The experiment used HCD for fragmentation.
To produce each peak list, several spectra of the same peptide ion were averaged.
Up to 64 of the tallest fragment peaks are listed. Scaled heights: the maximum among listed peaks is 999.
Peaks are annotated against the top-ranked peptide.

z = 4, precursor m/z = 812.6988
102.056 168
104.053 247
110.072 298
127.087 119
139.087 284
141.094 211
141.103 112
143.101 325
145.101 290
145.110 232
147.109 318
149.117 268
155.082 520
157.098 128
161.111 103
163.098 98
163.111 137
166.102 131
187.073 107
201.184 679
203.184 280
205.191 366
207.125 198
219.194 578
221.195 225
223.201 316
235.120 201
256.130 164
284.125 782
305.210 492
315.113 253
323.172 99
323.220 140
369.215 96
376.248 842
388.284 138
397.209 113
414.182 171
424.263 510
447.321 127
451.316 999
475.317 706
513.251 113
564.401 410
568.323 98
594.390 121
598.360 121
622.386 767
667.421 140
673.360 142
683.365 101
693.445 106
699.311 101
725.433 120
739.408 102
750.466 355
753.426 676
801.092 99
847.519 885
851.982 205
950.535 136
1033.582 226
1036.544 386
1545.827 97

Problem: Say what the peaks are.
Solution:
  451.32 y1
  847.52 y5
  376.25 b1
  284.13 internal PGE
  622.39 b3
  475.32 b2
  753.43 b4
  155.08 internal PG
  424.26 y5^2+
  305.21 cleaved tag
  564.40 y2
  1036.54 b7
  750.47 y4
  110.07 Imm-H
  315.11 internal PGC(cam)
  104.05 Imm-M
  1033.58 y7
  851.98 b10^2+
  235.12 internal PH
  207.13 internal PH-CO
  414.18 internal PGC(cam)V
  102.06 Imm-E
  667.42 internal PHK(itraq8)
  950.54 internal PGEPHK(itraq8)
  157.10 internal VG
  447.32 a2
  594.39 a3
  725.43 a4
  127.09 internal PG-CO
  513.25 internal PGC(cam)VV
  397.21 internal PGEI
  187.07 internal GE
  693.45 y3
  801.09 b17^3+
  568.32 b10^3+
  1545.83 y12

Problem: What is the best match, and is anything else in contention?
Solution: (itraq8)-AVFMPGEPHK(itraq8)PGC(cam)VVGEPGEIK(itraq8)
How sure: 0.99

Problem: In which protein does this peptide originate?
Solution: N-acetylneuraminate anomerase NanQ (nanQ, P45424), residues 121 to 142.

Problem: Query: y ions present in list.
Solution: y1, y2, y3, y4, y5, y7 and y12.

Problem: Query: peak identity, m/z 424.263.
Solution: The ion observed at m/z 424.263 is y5^2+. It represents the last 5 residues (PGEIK), charge 2+.

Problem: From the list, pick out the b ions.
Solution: b1, b2, b3, b4, b7, b10 and b17.